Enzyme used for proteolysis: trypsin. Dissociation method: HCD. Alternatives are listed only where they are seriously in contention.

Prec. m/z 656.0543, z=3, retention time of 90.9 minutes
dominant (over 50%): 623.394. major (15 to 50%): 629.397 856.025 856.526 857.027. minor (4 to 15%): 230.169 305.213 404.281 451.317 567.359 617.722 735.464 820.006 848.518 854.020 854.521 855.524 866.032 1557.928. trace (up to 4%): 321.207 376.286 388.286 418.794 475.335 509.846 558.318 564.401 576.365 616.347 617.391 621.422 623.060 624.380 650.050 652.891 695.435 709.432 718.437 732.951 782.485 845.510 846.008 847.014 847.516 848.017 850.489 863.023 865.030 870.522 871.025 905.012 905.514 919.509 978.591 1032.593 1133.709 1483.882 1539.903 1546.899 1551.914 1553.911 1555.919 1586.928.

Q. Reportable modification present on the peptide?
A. Yes. Present: a TMTpro tag on the N-terminus, a TMTpro tag on K2, phosphorylation on S4 and a TMTpro tag on K9.

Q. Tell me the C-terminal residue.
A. Residue: lysine (K).

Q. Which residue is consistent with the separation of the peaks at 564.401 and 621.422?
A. A residue mass of 57.021, that of glycine (G), matches the observed gap of 57.021.

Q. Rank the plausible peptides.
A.
1. [+304.2071]-VK[+304.2071]LS[+79.9663]DNGLK[+304.2071], secure, 99%

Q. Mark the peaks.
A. 305.213 = whole tag; 376.286 = a1; 404.281 = b1; 418.794 = b2^2+; 451.317 = y1; 475.335 = b3^2+; 509.846 = b4-98^2+; 564.401 = y2; 567.359 = b5-98^2+; 616.347 = b5^2+; 621.422 = y3; 623.394 = precursor-98^3+; 624.380 = b6-98^2+; 650.050 = precursor-18^3+; 652.891 = b7-98^2+; 709.432 = b8-98^2+; 718.437 = y4-17; 732.951 = y8-98^2+; 735.464 = y4; 850.489 = y5; 919.509 = y6-98; 1032.593 = y7-98; 1133.709 = b5-98

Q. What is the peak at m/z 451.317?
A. mz=451.317; ion=y1; description=the last residue (K), charge 1+

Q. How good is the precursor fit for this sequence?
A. theoretical_mz=656.0567; error=-3.6 ppm.